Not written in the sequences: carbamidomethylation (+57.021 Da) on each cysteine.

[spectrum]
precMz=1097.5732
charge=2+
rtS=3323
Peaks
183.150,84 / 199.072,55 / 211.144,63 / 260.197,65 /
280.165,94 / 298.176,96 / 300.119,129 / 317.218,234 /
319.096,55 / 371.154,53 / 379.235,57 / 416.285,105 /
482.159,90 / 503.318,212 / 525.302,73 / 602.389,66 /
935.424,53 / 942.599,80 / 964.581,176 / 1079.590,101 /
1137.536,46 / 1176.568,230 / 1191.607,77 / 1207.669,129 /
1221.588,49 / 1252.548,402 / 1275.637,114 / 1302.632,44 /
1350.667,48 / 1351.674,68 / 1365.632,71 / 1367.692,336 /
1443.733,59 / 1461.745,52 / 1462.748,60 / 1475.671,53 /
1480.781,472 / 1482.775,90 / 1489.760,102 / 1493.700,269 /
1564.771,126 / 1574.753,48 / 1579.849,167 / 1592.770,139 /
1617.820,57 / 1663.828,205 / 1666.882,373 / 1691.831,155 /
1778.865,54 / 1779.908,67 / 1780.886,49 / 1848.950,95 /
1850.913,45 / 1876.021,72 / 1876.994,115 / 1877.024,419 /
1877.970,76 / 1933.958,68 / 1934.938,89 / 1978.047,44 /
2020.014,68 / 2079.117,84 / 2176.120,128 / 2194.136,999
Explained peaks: y2 +IK at 260.197, y3 +G at 317.218, y4 +V at 416.285, y5 +S at 503.318, y6 +V at 602.389, y9 +IQV at 942.599, y12 +GAD[Cation:Na] at 1207.669, y13 +C at 1367.692, y14 +L at 1480.781, y15 +V at 1579.849, y16 +S at 1666.882, y18 +PL at 1877.024, y19 +T at 1978.047, y20 +T at 2079.117, b12 at 1252.548, b13 +I at 1365.632, b14 +Q at 1493.700, b15 +V at 1592.770, b16 +V at 1691.831, b17 +S at 1778.865, b19 +VG at 1934.938, y13-NH3 at 1350.667, b2-H2O at 199.072, b3-H2O at 300.119, b14-H2O at 1475.671, b15-H2O at 1574.753, a15 at 1564.771, a16 at 1663.828, p at 2194.136, int PL-CO at 183.150, int PL at 211.144, int PLS-H2O at 280.165, int PLS at 298.176, y13-NH3 13C at 1351.674
Best match: DTTPLSVLCGADIQVVSVGIK and a sodium ion in place of a proton (+21.982 Da), position not fixed by the fragments
ID confidence: 90%
Runners-up: none in contention
Protein match: Collagen alpha-1(VI) chain (Col6a1, Q04857) | Observed mass: 2193.132 Da

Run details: Biological source: Mus musculus. Digestion enzyme: trypsin. The mass spectrometer used for acquisition was Q Exactive HF.